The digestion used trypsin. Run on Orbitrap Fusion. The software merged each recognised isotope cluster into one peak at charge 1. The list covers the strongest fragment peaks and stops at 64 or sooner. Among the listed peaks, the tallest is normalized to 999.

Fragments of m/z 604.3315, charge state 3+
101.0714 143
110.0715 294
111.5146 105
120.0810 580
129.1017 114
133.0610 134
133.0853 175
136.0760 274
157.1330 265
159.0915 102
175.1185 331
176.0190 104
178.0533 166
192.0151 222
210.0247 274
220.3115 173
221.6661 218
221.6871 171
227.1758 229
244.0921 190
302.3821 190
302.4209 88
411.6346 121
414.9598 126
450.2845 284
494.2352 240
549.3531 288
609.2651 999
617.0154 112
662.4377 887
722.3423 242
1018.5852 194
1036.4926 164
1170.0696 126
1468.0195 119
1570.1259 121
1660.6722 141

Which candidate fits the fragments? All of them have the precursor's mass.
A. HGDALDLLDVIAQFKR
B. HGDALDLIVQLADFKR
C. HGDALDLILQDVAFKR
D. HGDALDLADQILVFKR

D: HGDALDLADQILVFKR.

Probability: 99%
Marked peaks:
ion	m/z
immonium Q	101.0714
immonium H	110.0715
immonium F	120.0810
y1	175.1185
IL internal	227.1758
DQ internal	244.0921
y3	450.2845
b5	494.2352
y4	549.3531
b6	609.2651
y5	662.4377
b7	722.3423
y8	1018.5852